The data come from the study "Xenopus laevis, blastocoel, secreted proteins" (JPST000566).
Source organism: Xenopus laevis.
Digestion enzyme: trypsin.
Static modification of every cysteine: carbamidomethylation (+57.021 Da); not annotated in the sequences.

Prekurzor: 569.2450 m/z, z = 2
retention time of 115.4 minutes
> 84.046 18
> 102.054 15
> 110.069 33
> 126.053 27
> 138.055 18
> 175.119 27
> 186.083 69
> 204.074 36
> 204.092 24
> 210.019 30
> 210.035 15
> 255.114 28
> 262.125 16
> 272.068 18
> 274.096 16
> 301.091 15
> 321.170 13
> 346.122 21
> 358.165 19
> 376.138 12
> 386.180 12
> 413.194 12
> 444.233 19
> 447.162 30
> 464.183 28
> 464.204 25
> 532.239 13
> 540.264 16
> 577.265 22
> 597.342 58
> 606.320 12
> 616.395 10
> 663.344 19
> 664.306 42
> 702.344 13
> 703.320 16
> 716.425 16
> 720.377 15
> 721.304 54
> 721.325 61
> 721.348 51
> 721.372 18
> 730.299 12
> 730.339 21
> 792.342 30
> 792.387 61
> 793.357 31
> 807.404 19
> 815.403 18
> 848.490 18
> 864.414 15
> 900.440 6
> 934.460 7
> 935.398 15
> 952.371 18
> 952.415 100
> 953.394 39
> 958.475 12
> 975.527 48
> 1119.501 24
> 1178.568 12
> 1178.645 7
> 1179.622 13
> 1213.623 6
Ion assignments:
952.415: y8
186.083: b2
792.387: y7
721.325: y6
664.306: y5
447.162: y3-NH3
464.183: y3
175.119: y1
577.265: y4
346.122: b3
84.046: Imm-E-H2O
703.320: y6-H2O
102.054: Imm-E
935.398: y8-NH3
532.239: y9-NH3²⁺
Likeliest peptide: GQCAGSICER - 0.99
Formula: C42H72N16O17S2; Calculated monoisotopic mass: 1136.4703 Da; Explained intensity: 34%; Bonds covered: 7 of 9; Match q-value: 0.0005; Protein's organism: Xenopus laevis; Precursor neutral mass: 1136.475 Da; Residues the ladder does not order: G1-Q2, C8-E9